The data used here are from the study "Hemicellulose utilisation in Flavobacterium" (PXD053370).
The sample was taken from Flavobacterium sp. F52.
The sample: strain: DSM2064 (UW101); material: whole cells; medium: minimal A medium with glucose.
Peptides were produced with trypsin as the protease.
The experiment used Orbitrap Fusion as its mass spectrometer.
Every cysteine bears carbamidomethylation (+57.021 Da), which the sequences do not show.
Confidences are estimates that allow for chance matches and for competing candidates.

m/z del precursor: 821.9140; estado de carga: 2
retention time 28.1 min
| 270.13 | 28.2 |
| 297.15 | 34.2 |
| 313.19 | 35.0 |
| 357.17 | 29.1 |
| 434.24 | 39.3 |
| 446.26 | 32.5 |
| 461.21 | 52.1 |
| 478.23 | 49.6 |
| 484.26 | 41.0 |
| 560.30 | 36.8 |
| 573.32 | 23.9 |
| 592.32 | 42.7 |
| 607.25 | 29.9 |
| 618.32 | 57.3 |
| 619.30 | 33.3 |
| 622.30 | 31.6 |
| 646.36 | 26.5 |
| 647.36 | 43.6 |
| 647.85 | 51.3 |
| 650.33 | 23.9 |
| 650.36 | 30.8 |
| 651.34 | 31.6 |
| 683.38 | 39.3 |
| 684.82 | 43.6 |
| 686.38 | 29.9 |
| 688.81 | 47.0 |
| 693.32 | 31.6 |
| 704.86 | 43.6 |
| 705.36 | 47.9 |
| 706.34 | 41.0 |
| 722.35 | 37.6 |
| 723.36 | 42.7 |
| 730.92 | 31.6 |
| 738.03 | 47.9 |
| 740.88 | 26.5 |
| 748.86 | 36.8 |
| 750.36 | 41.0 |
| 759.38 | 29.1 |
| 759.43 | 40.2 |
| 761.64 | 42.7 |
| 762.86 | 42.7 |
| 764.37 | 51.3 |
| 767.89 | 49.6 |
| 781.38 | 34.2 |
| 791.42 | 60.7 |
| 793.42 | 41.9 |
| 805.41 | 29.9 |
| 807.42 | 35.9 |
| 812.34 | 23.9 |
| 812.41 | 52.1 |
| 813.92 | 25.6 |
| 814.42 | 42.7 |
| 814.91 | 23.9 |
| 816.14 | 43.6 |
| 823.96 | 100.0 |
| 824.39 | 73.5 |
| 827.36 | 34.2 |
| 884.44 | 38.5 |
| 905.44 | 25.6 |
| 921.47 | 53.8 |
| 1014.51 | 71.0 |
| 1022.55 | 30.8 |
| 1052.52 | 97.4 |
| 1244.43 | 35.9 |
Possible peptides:
1) YADKLMVGFTAGQNK (confident)
Chemical formula: C73H115N19O22S; Theoretical neutral mass: 1641.8185 Da; Share of listed intensity explained: 23%; Cleavages seen: 7 of 14; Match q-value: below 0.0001; Observed mass: 1641.813 Da
Annotation: y(6) at 618.32; y(9) at 921.47; y(10) at 1052.52; y(12)^2+ at 647.36; y(13)^2+ at 704.86; b(4) at 478.23; b(6) at 722.35; b(14)^2+ at 748.86; b(4)-NH3 at 461.21; b(12)-NH3^2+ at 619.30; y(12)^2+ M+1 at 647.85; y(13)^2+ M+1 at 705.36